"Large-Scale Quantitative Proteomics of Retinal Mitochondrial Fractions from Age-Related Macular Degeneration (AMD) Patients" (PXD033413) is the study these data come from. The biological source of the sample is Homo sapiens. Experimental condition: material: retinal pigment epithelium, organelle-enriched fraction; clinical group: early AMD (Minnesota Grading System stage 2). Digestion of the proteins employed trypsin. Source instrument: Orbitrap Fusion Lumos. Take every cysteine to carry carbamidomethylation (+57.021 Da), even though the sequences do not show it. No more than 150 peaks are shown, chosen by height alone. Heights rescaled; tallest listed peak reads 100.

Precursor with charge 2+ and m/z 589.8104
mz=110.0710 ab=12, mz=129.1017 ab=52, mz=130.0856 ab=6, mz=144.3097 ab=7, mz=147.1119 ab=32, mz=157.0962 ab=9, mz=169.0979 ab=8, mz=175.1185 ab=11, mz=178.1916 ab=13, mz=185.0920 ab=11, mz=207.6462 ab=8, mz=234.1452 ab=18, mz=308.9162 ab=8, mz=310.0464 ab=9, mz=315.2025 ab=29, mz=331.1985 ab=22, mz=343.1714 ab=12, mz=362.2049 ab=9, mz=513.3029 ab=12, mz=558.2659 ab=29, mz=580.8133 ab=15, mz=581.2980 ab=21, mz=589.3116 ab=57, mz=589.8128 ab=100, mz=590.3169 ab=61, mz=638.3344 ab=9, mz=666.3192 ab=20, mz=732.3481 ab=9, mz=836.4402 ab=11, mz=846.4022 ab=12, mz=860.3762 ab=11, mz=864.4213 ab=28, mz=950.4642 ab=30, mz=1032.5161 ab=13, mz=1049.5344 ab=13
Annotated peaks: 147.1119 [y1 +K] | 315.2025 [y3 +PA] | 513.3029 [y5 +PT] | 836.4402 [y8 +PPE] | 343.1714 [b3 +EGR] | 666.3192 [b6 +PPE] | 864.4213 [b8 +PT] | 1032.5161 [b10 +PA] | 129.1017 [y1-H2O] | 130.0856 [y1-NH3] | 846.4022 [b8-H2O] | 580.8133 [precursor-H2O++] | 581.2980 [precursor-NH3++] | 589.8128 [precursor++] | 169.0979 [internal PA] | 590.3169 [precursor++ M+1]
Assignment: EGRPPEPTPAK
Conf.: fairly high
Other candidates: none close
Modifications: none | Molecular formula: C51H83N15O17 | Precursor mass error: -2.4 ppm | Intensity explained: 59% | Bond coverage: 4 of 10 | Source protein: Serine/arginine repetitive matrix protein 2 (SRRM2, Q9UQ35)